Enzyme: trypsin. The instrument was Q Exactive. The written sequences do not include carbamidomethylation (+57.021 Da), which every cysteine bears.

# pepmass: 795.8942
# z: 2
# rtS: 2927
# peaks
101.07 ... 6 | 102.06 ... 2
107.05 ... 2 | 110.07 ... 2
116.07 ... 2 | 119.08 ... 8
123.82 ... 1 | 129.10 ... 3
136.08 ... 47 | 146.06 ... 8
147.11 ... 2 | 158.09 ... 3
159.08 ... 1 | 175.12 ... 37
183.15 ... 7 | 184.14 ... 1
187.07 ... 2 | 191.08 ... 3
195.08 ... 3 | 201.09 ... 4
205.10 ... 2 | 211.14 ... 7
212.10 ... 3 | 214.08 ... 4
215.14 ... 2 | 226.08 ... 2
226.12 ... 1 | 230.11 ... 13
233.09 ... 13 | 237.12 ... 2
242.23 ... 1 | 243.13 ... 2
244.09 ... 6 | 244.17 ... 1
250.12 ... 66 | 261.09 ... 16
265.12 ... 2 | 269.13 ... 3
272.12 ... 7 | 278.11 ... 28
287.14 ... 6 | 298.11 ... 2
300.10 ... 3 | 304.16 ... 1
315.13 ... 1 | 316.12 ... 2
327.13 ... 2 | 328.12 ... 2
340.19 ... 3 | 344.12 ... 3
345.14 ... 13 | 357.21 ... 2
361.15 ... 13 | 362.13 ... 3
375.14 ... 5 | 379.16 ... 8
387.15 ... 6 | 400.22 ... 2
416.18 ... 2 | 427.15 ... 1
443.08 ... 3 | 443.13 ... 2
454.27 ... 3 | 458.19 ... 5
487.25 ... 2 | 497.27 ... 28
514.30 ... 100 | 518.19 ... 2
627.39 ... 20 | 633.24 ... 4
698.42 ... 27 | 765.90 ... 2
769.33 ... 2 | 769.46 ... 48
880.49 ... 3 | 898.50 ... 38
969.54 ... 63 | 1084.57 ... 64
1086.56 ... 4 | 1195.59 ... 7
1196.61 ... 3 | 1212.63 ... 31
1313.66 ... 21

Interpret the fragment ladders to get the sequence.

A neutral mass of 1589.774 Da follows from the precursor at m/z 795.8942 with charge 2+.

y series, read from the C-terminus, starting from water plus a proton (19.018):
y1 175.12: +156.10 = R
y2 304.16: +129.04 = E
y4 514.30: +210.14 = possibly L/I + P
y5 627.39: +113.09 = L/I
y6 698.42: +71.03 = A
y7 769.46: +71.04 = A
y8 898.50: +129.04 = E
y9 969.54: +71.04 = A
y10 1084.57: +115.03 = D
y11 1212.63: +128.06 = Q
y12 1313.66: +101.03 = T
MH+ exceeds the last y ion by 277.12, corresponding to possibly N + Y

b series, N-terminal residue first, counted from a proton (1.007):
b2 278.11: +277.10 = possibly N + Y
b3 379.16: +101.05 = T

Result: <277.10>TQDAEAAL<210.14>ER, incomplete where a mass is shown. Read L as L or I.

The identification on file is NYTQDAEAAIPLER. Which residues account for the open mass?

NY weighs 277.106, for the gap of 277.10.
PL weighs 210.137, for the gap of 210.14.
The whole peptide comes to 1589.769 Da, against 1589.774 measured.

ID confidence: 99%
Fragment assignments: 101.07 -> immonium Q; 102.06 -> immonium E; 136.08 -> immonium Y; 158.09 -> y1-17; 159.08 -> DA-28 internal; 175.12 -> y1; 183.15 -> IP-28 internal; 187.07 -> DA internal; 201.09 -> AE internal; 211.14 -> IP internal; 212.10 -> TQ-18 internal; 215.14 -> LE-28 internal; 230.11 -> TQ internal; 237.12 -> YT-28 internal; 243.13 -> LE internal; 244.09 -> QD internal; 250.12 -> a2; 261.09 -> b2-17; 265.12 -> YT internal; 272.12 -> AEA internal; 278.11 -> b2; 287.14 -> y2-17; 304.16 -> y2; 315.13 -> QDA internal; 327.13 -> TQD-18 internal; 340.19 -> PLE internal; 345.14 -> TQD internal; 361.15 -> b3-18; 362.13 -> b3-17; 379.16 -> b3; 387.15 -> DAEA internal; 400.22 -> y3-17; 416.18 -> TQDA internal; 497.27 -> y4-17; 514.30 -> y4; 627.39 -> y5; 698.42 -> y6; 769.46 -> y7; 880.49 -> y8-18; 898.50 -> y8; 969.54 -> y9; 1084.57 -> y10; 1195.59 -> y11-17; 1212.63 -> y11; 1313.66 -> y12